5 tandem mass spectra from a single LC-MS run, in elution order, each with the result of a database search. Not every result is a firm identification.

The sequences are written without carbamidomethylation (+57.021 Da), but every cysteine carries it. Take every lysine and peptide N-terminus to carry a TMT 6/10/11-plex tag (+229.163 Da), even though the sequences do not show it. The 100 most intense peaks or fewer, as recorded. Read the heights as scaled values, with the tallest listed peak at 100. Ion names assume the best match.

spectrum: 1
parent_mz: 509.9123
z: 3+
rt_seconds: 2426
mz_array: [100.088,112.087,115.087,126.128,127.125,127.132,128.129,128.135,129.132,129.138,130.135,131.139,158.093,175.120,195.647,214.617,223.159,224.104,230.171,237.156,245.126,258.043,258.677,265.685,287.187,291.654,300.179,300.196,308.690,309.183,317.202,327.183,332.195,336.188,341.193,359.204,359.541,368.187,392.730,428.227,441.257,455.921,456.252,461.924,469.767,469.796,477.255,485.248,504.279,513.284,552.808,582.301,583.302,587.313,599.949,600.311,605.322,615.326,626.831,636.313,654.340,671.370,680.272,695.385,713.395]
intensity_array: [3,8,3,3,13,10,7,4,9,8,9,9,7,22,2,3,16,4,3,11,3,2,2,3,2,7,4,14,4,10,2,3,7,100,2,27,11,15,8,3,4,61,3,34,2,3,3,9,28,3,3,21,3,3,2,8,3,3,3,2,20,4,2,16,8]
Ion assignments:
  112.087 immonium R-NH3
  126.128 reporter
  127.125 reporter
  127.132 reporter
  128.129 reporter
  128.135 reporter
  129.132 reporter
  129.138 reporter
  130.135 reporter
  131.139 reporter
  158.093 y1-NH3
  175.120 y1
  214.617 y4-H3PO4²⁺
  230.171 tag ion
  237.156 b2²⁺
  245.126 y2-NH3
  291.654 y6-H3PO4²⁺
  317.202 b1
  341.193 y3-H2O
  359.204 y3
  368.187 b4²⁺
  428.227 y4-H3PO4
  477.255 precursor-H3PO4³⁺
  485.248 y5-H3PO4
  582.301 y6-H3PO4
  583.302 y6-H3PO4 M+1
  671.370 b4-CH4SO
  680.272 y6
  695.385 y7-H3PO4
Best candidate: SRM[+15.9949]DLPGS[+79.9663]PSR
Confidence in the match: 99%

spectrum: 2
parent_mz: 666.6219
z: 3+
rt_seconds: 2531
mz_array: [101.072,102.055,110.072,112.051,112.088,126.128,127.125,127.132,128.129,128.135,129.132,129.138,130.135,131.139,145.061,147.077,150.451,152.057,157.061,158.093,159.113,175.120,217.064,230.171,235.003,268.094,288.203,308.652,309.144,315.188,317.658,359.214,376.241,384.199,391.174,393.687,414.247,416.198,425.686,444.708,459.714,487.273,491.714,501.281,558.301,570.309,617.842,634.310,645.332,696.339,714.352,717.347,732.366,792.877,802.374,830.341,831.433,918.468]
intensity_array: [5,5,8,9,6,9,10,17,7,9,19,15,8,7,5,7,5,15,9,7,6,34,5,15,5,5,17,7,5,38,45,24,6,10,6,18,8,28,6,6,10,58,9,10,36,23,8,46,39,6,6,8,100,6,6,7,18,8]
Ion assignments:
  101.072 immonium Q
  102.055 immonium E
  112.088 immonium R-NH3
  126.128 reporter
  127.125 reporter
  127.132 reporter
  128.129 reporter
  128.135 reporter
  129.132 reporter
  129.138 reporter
  130.135 reporter
  131.139 reporter
  145.061 SG internal
  158.093 y1-NH3
  175.120 y1
  230.171 tag ion
  288.203 y2
  359.214 b1
  414.247 y4-H3PO4
  487.273 b2
  501.281 y5-H3PO4
  558.301 y6-H3PO4
  570.309 b3-CH4SO
  634.310 b3
  645.332 y7-H3PO4
  717.347 b4-CH4SO
  732.366 y8-H3PO4
  830.341 y8
  831.433 y9-H3PO4
  918.468 y10-H3PO4
Best candidate: EQM[+15.9949]M[+15.9949]NSSVSSGSGS[+79.9663]LR
Confidence in the match: 90%
Next best: EQM[+15.9949]M[+15.9949]NSSVSSGS[+79.9663]GSLR 10%

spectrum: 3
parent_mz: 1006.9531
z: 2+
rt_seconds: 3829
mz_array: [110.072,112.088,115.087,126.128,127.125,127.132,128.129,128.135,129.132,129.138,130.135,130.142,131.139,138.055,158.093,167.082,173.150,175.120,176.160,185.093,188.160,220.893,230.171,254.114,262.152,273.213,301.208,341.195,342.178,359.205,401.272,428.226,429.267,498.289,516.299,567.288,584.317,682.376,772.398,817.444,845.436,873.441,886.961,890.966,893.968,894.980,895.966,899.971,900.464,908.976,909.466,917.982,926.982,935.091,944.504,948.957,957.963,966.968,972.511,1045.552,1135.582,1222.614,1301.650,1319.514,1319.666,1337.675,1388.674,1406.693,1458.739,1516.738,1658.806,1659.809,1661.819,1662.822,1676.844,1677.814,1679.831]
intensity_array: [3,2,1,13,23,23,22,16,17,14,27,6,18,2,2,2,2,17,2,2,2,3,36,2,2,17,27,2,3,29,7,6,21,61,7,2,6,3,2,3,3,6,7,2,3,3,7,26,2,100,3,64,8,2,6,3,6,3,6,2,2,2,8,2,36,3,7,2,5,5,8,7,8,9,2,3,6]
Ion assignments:
  112.088 immonium R-NH3
  126.128 reporter
  127.125 reporter
  127.132 reporter
  128.129 reporter
  128.135 reporter
  129.132 reporter
  129.138 reporter
  130.135 reporter
  130.142 reporter
  131.139 reporter
  158.093 y1-NH3
  167.082 PS-H2O internal
  175.120 y1
  185.093 PS internal
  230.171 tag ion
  262.152 y2
  273.213 a1
  301.208 b1
  341.195 y3-H2O
  342.178 y3-NH3
  359.205 y3
  401.272 a2
  428.226 y4-H3PO4
  429.267 b2
  498.289 b3-H3PO4
  584.317 y6-H3PO4
  682.376 b5-H3PO4
  772.398 y8-H3PO4
  845.436 b6-H3PO4
  873.441 y9-H3PO4
  944.504 b7-H3PO4
  957.963 precursor-H3PO4²⁺
  972.511 y10-H3PO4
  1045.552 b8-H3PO4
  1135.582 y11-H3PO4
  1222.614 y12-H3PO4
  1319.666 y13-H3PO4
Best candidate: AQS[+79.9663]PSYVTSTGVS[+79.9663]PSR
Confidence in the match: 98%

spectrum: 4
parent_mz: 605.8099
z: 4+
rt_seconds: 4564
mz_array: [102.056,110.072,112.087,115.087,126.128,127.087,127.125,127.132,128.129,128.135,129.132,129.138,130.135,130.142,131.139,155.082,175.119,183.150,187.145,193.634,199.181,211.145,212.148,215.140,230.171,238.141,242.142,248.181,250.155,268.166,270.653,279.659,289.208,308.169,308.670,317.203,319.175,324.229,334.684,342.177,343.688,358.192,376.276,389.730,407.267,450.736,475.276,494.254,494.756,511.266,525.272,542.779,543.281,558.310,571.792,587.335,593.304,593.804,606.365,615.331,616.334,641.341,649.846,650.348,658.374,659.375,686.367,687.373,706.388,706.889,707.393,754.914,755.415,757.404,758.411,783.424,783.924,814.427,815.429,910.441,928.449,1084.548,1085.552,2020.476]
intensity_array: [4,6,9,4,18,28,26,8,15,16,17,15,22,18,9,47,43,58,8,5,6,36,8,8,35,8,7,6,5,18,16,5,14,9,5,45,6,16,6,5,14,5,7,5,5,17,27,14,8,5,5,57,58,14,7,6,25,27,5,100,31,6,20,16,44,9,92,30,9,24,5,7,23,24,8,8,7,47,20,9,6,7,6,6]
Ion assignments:
  112.087 immonium R-NH3
  126.128 reporter
  127.087 GP-CO internal
  127.125 reporter
  127.132 reporter
  128.129 reporter
  128.135 reporter
  129.132 reporter
  129.138 reporter
  130.135 reporter
  130.142 reporter
  131.139 reporter
  155.082 GP internal
  175.119 y1
  183.150 PL-CO internal
  187.145 LT-CO internal
  211.145 PL internal
  212.148 PL internal M+1
  215.140 LT internal
  230.171 tag ion
  238.141 y4²⁺
  268.166 GPL internal
  289.208 a1
  317.203 b1
  324.229 PLL internal
  343.688 y6-NH3²⁺
  450.736 y8-H3PO4²⁺
  475.276 y4
  494.254 y9-H3PO4²⁺
  494.756 y9-H3PO4²⁺ M+1
  542.779 y10-H3PO4²⁺
  543.281 y10-H3PO4²⁺ M+1
  558.310 b4
  587.335 a5
  593.304 y11-H3PO4²⁺
  593.804 y11-H3PO4²⁺ M+1
  615.331 b5
  616.334 b5 M+1
  649.846 y12-H3PO4²⁺
  650.348 y12-H3PO4²⁺ M+1
  658.374 a6
  659.375 a6 M+1
  686.367 b6
  687.373 b6 M+1
  706.388 y13-H3PO4²⁺
  754.914 y14-H3PO4²⁺
  757.404 b7
  758.411 b7 M+1
  783.424 y15-H3PO4²⁺
  783.924 y15-H3PO4²⁺ M+1
  814.427 b8
  815.429 b8 M+1
  1084.548 y10-H3PO4
  1085.552 y10-H3PO4 M+1
Best candidate: SPSGGAAGPLLTPSQS[+79.9663]LDGSRR
Confidence in the match: 90%
Next best: SPSGGAAGPLLTPS[+79.9663]QSLDGSRR 10%

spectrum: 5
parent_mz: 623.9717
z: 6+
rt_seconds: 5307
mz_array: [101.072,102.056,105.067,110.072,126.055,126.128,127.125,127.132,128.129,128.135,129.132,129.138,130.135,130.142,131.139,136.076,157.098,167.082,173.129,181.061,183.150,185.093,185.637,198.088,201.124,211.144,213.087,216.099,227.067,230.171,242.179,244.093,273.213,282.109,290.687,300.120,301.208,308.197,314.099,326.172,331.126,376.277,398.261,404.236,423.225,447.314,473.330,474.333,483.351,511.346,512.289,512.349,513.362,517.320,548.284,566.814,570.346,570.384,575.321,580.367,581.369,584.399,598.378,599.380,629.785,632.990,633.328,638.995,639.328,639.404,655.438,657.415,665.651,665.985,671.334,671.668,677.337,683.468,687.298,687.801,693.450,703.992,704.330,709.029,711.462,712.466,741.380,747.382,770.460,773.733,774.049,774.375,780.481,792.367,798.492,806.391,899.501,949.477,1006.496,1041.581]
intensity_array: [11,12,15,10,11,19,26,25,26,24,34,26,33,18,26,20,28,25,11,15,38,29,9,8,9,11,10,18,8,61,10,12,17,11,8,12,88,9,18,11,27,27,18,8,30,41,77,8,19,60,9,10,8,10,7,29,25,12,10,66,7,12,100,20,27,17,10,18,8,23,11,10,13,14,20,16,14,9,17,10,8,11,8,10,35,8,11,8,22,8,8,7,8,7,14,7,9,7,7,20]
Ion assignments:
  101.072 immonium Q
  126.128 reporter
  127.125 reporter
  127.132 reporter
  128.129 reporter
  128.135 reporter
  129.132 reporter
  129.138 reporter
  130.135 reporter
  130.142 reporter
  131.139 reporter
  230.171 tag ion
  273.213 a1
  301.208 b1
  308.197 PPL internal
  331.126 SQD internal
  376.277 y1
  398.261 b2
  473.330 y2
  474.333 y2 M+1
  483.351 a3
  511.346 b3
  512.349 b3 M+1
  566.814 y7-H2O²⁺
  570.384 a4
  580.367 b4-H2O
  581.369 b4-H2O M+1
  598.378 b4
  599.380 b4 M+1
  639.404 y4-H2O
  657.415 y4
  683.468 a5
  693.450 b5-H2O
  711.462 b5
  712.466 b5 M+1
  780.481 b6-H2O
  798.492 b6
  1041.581 b8
Best candidate: APISLSQDPS[+79.9663]PPLNGSTTSCGPDRRT[+79.9663]PSPK
Confidence in the match: 30%
Next best: APISLSQDPS[+79.9663]PPLNGSTTSCGPDRRTPS[+79.9663]PK 25%; APISLSQDPSPPLNGSTTSCGPDRRT[+79.9663]PS[+79.9663]PK 10%; APISLSQDPS[+79.9663]PPLNGS[+79.9663]TTSCGPDRRTPSPK 5%; anything else 30%

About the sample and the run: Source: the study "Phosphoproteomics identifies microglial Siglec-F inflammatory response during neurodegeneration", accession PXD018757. The biological source of the sample is Mus musculus. Sample details: method: TMT labelled, phosphopeptide enrichment, LC-MS/MS. The enzyme used for digestion was trypsin. Precursors were fragmented using HCD.